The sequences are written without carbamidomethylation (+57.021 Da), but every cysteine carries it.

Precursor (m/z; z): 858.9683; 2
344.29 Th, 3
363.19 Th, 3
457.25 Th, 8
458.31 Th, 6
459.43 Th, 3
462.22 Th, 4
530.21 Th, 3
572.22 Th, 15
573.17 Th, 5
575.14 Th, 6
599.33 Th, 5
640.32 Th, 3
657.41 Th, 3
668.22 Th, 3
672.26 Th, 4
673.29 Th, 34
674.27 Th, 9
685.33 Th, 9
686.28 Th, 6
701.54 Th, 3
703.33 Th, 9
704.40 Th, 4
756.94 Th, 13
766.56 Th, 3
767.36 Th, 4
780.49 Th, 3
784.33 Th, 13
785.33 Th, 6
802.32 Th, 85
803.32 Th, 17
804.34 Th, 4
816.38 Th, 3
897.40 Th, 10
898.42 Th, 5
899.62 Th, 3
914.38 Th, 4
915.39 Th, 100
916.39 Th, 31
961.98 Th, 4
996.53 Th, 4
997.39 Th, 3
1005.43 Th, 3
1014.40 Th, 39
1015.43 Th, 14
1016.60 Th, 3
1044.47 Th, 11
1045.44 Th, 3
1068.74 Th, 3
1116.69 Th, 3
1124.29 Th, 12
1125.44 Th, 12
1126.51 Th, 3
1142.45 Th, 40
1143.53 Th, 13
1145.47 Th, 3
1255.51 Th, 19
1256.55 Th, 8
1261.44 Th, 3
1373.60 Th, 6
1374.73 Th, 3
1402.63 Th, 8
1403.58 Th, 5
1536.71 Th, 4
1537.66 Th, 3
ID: VSQFLQVLETDLYR[Label:13C(6)]
Confidence in the match: 0.99
Molecular formula: C72[13C]6H123N19O24
Calculated monoisotopic mass: 1715.9190 Da
Mass error: +1.8 ppm
Matched intensity: 81%
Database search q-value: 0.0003
Protein match: Conserved oligomeric Golgi complex subunit 8 (COG8, Q96MW5)
Residues: 323-336
Precursor neutral mass: 1715.922 Da
Peak annotations: 457.25 is y3; 462.22 is b4; 572.22 is y4; 573.17 is y4 M+1; 575.14 is b5; 673.29 is y5; 674.27 is y5 M+1; 685.33 is b6-H2O; 703.33 is b6; 704.40 is b6 M+1; 756.94 is y12-H2O²⁺; 784.33 is b7-H2O or y6-H2O; 802.32 is y6 or b7; 897.40 is b8-H2O or y7-H2O; 915.39 is y7; 916.39 is y7 M+1; 996.53 is y8-H2O; 1014.40 is y8; 1015.43 is y8 M+1; 1044.47 is b9; 1045.44 is b9 M+1; 1125.44 is y9-NH3; 1126.51 is y9-NH3 M+1; 1142.45 is y9; 1143.53 is y9 M+1; 1145.47 is b10; 1255.51 is y10; 1256.55 is y10 M+1; 1373.60 is b12; 1374.73 is b12 M+1; 1402.63 is y11; 1403.58 is y11 M+1; 1536.71 is b13; 1537.66 is b13 M+1

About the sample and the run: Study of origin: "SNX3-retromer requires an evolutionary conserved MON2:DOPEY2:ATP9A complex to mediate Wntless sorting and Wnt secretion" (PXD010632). The analysed material came from Homo sapiens. Sample conditions: strain: RPE-1; material: cell lysate; extract: GFP nanotrap immunoprecipitation; silac channels: GFP (light), GFP-SNX3 (medium), GFP-SNX12 (heavy). Proteins were cut into peptides with trypsin. The fragmentation method was CID, and the measurements were made on LTQ Orbitrap Velos. Fragments were measured at unit resolution, so match them within 0.5 m/z.